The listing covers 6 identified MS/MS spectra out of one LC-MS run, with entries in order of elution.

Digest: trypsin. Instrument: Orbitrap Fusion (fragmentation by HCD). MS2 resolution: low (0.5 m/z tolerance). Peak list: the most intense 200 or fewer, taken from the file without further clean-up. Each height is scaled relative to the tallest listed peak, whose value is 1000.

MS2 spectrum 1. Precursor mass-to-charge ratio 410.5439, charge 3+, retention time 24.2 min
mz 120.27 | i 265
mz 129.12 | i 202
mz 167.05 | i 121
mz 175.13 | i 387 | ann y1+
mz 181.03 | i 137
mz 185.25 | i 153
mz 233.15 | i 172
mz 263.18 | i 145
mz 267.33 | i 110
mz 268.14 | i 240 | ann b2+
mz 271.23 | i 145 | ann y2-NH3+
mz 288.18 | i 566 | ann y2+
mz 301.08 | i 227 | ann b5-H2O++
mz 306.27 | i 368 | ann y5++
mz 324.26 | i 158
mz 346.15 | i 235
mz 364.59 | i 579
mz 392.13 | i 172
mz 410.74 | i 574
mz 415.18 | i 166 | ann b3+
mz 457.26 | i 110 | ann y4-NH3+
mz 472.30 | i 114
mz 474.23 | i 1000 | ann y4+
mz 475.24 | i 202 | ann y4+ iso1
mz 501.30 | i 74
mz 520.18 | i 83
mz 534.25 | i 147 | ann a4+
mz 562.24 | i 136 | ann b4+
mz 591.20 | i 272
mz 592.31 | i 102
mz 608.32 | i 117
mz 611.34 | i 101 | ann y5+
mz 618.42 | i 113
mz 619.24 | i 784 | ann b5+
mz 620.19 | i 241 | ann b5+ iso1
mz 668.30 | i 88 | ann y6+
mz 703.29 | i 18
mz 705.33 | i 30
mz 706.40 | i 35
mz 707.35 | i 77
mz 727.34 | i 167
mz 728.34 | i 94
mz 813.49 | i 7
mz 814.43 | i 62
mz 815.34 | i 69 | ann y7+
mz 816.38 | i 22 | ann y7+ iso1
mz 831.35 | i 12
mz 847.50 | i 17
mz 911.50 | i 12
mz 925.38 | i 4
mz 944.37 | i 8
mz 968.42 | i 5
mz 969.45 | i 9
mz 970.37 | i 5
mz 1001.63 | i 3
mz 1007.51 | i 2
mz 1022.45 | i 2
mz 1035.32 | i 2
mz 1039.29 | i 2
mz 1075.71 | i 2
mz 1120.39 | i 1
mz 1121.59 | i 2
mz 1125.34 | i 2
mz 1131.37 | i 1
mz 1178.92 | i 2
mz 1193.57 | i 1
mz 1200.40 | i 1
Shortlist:
1) [-17.0265]-QRFFGHGELR (prob. 99%)
Chemical formula: C56H80N18O14 | Calculated monoisotopic mass: 1228.6101 Da | Mass error: -0.2 ppm | Backbone bonds with an ion: 7 of 9 | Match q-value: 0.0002

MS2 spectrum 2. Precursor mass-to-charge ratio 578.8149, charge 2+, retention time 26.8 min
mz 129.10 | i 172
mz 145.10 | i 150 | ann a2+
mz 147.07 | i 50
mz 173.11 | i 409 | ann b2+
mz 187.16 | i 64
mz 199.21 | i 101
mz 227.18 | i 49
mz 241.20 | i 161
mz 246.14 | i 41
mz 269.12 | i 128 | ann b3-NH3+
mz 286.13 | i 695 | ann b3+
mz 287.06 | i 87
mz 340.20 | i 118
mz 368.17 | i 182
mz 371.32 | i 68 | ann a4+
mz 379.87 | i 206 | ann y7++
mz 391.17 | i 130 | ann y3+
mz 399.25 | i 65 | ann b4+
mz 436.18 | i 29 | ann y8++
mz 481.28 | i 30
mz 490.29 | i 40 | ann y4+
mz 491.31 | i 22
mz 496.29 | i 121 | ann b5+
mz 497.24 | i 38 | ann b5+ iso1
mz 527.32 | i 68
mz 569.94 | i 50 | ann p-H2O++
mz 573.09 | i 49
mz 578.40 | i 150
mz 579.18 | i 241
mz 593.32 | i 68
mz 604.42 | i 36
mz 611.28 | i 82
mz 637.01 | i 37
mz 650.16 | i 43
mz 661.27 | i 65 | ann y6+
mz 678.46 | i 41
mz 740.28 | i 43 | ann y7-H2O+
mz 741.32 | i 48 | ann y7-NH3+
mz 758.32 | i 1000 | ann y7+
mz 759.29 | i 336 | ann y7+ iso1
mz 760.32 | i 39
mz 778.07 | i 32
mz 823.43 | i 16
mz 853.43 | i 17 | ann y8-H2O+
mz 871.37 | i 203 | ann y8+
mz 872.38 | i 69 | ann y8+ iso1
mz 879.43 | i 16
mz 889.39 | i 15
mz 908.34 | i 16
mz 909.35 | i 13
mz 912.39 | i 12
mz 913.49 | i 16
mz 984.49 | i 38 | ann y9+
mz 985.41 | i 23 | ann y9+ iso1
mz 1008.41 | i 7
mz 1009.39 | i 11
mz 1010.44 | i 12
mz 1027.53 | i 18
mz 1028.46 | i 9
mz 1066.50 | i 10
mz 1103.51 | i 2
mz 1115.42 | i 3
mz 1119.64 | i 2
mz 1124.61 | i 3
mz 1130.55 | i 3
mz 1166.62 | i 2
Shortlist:
1) TAIIPGNVKDE (prob. 99%)
Chemical formula: C50H85N13O18 | Calculated monoisotopic mass: 1155.6136 Da | Mass error: +1.5 ppm | Backbone bonds with an ion: 6 of 10 | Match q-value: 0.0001

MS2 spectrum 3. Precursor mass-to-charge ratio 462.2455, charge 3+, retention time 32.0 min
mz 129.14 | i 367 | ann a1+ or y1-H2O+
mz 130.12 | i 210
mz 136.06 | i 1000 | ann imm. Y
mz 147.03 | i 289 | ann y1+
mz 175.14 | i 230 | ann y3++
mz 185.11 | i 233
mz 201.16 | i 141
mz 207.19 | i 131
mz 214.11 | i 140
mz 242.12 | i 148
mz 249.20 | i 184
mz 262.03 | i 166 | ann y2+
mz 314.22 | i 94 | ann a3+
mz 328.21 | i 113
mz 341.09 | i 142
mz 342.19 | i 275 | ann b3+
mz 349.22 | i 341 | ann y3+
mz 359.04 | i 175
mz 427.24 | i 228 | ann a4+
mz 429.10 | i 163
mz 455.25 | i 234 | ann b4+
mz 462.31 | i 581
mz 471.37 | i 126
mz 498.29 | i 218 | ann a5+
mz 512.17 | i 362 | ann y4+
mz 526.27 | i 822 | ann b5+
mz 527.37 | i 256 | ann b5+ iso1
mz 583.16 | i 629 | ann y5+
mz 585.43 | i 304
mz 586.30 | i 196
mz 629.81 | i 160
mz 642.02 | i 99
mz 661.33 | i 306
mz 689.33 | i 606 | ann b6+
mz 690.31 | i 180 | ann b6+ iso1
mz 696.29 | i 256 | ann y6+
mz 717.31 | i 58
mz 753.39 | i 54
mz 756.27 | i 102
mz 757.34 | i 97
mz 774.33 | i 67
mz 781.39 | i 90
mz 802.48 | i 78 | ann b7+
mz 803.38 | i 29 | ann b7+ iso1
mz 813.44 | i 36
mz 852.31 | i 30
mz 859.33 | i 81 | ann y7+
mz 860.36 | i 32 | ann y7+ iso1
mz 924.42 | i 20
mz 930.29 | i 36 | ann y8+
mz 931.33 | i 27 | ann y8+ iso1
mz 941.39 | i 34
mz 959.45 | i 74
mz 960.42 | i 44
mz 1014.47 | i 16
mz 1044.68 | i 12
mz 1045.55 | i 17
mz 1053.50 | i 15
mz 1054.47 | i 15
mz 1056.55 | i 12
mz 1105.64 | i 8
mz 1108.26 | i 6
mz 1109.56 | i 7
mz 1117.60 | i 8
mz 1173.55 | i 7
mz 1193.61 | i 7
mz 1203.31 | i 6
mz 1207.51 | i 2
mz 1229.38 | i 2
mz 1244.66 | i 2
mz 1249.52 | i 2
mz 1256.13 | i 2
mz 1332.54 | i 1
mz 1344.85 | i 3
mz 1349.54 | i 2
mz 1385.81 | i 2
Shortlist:
1) RNALAYLAYSDK (prob. 99%)
Chemical formula: C62H97N17O19 | Calculated monoisotopic mass: 1383.7147 Da | Mass error: +0.0 ppm | Backbone bonds with an ion: 9 of 11 | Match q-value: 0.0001

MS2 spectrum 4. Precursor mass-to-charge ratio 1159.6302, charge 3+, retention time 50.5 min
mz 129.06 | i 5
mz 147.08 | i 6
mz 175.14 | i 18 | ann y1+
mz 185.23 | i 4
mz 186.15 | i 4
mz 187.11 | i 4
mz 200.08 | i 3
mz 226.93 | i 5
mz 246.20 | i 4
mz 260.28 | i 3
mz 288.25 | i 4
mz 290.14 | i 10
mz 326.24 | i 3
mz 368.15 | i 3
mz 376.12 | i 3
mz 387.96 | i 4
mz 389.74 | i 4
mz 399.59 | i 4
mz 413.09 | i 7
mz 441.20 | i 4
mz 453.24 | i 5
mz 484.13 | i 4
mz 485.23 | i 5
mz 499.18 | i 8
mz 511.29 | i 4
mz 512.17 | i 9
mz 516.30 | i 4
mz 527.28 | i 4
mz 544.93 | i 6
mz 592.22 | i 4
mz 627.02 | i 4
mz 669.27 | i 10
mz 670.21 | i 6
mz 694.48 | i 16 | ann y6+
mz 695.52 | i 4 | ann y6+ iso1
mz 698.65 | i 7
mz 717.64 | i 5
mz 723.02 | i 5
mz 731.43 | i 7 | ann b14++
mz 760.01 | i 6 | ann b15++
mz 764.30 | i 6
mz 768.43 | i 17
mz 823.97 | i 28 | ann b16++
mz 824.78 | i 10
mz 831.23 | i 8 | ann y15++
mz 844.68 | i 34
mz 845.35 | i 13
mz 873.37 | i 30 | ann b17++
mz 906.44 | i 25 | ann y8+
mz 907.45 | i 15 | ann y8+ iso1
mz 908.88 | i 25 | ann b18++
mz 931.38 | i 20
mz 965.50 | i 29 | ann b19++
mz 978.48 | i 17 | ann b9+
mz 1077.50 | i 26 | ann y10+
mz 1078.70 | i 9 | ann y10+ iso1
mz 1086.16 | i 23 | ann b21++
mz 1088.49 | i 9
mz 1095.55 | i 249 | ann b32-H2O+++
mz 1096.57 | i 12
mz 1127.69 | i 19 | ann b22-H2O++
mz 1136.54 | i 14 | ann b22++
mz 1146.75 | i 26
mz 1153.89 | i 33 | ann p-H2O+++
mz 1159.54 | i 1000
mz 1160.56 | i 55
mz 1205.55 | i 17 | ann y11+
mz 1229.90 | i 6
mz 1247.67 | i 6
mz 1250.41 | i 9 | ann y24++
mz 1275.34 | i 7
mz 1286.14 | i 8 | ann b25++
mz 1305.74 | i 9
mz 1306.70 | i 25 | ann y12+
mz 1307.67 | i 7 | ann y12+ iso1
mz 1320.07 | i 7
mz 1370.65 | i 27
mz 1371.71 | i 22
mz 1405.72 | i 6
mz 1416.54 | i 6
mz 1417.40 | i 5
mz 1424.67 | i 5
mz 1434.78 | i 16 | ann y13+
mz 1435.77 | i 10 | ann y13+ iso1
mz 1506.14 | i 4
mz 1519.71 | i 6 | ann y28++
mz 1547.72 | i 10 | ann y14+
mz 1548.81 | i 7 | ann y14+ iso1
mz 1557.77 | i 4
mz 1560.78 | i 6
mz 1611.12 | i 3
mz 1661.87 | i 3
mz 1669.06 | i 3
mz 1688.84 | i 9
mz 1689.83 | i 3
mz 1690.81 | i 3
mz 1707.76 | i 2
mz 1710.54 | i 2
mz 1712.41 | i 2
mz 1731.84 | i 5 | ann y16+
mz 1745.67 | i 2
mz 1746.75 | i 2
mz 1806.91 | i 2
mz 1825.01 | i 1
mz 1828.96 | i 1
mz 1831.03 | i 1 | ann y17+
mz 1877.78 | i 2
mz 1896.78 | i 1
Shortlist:
1) AAAQPHRFVGINQAGQVALLQTQGNPDGHVILR (prob. 99%)
Chemical formula: C152H246N50O44 | Calculated monoisotopic mass: 3475.8549 Da | Mass error: +4.0 ppm | Backbone bonds with an ion: 15 of 32 | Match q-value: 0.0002

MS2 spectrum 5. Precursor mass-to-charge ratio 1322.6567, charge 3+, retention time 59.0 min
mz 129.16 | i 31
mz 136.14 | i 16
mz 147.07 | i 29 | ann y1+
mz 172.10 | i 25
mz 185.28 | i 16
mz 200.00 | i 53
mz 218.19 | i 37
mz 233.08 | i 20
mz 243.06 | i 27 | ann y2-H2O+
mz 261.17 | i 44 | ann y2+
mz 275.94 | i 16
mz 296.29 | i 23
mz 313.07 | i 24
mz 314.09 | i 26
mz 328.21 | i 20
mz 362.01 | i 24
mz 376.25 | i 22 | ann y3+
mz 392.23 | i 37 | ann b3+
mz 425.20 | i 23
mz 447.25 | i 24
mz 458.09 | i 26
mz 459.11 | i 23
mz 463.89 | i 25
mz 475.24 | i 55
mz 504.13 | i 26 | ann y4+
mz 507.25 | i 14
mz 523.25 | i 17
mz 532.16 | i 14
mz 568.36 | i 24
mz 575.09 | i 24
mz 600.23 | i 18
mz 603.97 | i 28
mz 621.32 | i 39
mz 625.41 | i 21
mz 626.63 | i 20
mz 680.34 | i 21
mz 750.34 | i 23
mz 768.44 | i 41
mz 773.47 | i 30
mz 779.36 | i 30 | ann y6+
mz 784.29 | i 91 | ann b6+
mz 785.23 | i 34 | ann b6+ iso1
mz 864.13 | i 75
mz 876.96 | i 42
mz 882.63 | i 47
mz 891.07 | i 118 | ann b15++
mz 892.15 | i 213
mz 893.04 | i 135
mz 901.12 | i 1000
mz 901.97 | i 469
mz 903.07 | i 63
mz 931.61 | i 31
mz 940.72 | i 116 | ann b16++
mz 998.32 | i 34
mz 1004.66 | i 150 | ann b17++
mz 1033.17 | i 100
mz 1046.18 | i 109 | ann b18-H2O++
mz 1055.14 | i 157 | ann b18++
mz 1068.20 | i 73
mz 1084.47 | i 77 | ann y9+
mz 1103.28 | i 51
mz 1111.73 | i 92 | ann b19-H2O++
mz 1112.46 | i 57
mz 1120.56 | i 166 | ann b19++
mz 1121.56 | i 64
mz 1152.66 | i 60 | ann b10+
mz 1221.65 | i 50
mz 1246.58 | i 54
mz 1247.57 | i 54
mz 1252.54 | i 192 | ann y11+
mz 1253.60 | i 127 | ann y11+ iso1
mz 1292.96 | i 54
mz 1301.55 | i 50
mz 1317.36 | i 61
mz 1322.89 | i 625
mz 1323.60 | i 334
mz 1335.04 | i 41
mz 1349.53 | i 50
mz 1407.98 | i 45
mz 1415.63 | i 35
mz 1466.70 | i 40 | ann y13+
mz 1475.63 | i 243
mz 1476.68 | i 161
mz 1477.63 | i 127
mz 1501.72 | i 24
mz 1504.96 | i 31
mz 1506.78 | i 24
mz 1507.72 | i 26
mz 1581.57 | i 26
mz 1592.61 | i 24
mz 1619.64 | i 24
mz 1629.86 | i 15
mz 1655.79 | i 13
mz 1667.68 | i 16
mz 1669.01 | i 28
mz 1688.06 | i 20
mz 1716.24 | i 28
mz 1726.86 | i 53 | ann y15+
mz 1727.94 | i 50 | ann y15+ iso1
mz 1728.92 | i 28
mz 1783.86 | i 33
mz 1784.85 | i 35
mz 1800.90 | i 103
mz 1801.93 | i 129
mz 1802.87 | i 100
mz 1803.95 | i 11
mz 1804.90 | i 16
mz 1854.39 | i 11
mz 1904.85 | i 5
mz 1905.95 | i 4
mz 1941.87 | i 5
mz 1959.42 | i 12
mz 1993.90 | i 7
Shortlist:
1) YVEVHRPLSAEEQQNVQTMPYTLPAGFTQFKDNK (prob. 99%)
Chemical formula: C177H269N47O55S | Calculated monoisotopic mass: 3964.9418 Da | Mass error: +1.6 ppm | Backbone bonds with an ion: 16 of 33 | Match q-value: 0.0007

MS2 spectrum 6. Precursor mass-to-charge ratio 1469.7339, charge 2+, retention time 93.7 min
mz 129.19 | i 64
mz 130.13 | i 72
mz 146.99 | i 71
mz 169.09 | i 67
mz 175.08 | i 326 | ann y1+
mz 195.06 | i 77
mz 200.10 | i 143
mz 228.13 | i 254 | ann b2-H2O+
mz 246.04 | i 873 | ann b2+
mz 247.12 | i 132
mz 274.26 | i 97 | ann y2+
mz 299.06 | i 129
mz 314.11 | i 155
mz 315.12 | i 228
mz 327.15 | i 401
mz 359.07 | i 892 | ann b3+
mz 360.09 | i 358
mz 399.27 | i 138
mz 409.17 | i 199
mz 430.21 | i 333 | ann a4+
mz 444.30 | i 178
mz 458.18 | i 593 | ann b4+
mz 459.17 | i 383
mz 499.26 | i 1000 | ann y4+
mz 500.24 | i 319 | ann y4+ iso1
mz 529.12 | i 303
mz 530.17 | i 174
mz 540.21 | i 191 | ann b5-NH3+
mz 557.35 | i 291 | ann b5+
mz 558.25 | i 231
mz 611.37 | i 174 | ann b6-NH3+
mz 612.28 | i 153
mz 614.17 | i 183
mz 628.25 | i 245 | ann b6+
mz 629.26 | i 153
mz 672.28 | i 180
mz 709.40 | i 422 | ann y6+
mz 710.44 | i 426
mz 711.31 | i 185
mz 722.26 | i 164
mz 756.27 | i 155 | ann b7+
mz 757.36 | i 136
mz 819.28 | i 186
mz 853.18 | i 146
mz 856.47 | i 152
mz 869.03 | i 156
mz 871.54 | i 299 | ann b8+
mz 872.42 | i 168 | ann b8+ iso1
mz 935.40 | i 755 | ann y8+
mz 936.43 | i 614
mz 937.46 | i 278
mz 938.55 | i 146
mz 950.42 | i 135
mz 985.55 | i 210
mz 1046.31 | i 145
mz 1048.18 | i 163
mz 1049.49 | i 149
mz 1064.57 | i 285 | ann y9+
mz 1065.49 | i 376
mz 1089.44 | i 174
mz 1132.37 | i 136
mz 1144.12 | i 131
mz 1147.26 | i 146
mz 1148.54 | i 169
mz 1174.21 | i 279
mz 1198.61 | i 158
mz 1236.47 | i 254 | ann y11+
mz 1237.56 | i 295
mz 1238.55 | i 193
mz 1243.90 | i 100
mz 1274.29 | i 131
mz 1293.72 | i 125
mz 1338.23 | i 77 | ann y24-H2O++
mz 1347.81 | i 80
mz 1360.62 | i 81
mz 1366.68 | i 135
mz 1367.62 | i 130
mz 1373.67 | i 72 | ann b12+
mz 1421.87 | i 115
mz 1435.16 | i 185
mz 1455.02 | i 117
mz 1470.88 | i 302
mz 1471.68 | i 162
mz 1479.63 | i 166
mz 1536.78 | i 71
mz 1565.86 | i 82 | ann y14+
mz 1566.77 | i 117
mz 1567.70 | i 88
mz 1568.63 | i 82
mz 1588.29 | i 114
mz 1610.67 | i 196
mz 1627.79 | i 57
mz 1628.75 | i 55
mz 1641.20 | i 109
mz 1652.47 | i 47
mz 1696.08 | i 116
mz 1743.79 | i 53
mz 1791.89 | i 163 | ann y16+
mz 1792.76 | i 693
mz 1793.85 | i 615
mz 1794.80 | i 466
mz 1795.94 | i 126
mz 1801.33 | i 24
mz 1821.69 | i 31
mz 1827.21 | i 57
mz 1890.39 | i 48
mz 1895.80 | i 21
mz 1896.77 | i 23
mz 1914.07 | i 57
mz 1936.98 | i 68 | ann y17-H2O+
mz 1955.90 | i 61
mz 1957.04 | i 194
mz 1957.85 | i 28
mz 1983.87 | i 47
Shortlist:
1) MNIVVAQDLYPESLEGDEPEPLPQVR (prob. 99%)
Chemical formula: C129H204N32O44S | Calculated monoisotopic mass: 2937.4430 Da | Mass error: +3.5 ppm | Backbone bonds with an ion: 16 of 25 | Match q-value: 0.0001